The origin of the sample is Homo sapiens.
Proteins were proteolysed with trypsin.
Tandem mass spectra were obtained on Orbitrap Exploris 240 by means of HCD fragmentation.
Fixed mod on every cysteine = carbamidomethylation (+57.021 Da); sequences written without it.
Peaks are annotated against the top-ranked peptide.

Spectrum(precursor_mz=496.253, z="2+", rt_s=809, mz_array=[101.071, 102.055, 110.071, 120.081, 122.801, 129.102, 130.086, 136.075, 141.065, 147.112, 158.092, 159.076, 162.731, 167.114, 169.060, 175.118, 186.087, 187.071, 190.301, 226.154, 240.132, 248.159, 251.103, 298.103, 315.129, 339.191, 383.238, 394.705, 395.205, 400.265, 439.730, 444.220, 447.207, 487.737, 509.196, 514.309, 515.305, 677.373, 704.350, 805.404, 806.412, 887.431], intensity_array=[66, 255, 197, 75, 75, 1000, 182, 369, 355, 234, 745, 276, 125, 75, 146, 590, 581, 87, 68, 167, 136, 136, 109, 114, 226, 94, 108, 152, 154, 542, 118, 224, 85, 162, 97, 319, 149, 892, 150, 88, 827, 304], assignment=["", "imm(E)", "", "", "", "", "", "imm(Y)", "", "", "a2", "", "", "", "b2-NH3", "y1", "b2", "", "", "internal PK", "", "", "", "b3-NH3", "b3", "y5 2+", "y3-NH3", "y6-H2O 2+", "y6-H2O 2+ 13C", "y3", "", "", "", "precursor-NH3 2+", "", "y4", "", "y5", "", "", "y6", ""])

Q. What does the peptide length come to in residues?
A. 8 residues.

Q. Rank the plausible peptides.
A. NAEYNPKR
Estimated confidence: secure

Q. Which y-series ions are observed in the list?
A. y1, y3, y4, y5 and y6.